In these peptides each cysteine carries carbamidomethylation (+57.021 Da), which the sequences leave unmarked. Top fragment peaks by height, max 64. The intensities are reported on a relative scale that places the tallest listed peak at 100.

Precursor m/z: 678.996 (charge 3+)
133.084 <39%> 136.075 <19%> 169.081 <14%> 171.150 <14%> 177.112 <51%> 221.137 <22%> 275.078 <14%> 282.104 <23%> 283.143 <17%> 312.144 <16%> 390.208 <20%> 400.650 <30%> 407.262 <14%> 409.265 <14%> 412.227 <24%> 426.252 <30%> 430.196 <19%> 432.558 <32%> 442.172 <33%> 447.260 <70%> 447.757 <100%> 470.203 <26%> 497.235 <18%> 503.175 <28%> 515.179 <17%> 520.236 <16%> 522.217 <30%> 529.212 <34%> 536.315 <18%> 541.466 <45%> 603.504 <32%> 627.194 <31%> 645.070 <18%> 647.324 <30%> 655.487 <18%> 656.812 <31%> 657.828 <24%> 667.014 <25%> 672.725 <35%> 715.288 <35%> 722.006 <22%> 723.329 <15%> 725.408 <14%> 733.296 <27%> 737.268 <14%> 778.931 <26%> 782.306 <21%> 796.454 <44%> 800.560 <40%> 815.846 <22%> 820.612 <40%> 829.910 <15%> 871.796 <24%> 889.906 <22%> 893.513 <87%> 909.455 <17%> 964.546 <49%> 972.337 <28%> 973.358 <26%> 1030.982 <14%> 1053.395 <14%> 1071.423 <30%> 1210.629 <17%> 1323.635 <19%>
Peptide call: YFDMWGGDVAPFIEFLK 90%
Mods: none | Chemical formula: C100H135N19O25S | Theoretical neutral mass: 2033.9597 Da | Explained intensity: 23% | Cleavages seen: 6 of 16 | Protein match: Protein FAM3C (FAM3C, Q92520) | Location: 121-137
Assigned peaks: {"407.262": "y3", "536.315": "y4", "796.454": "y6", "893.513": "y7", "447.260": "y7(2+)", "964.546": "y8", "972.337": "b8", "1071.423": "b9", "782.306": "b6-H2O", "1053.395": "b9-H2O", "283.143": "a2", "136.075": "imm. Y"}

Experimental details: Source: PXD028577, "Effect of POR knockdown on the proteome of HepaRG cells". organism=Homo sapiens. Recorded for this sample: strain: HepaRG; material: differentiated HepaRG cells. The peptides result from digestion with trypsin. The peptides were measured on 6550 iFunnel Q-TOF LC/MS.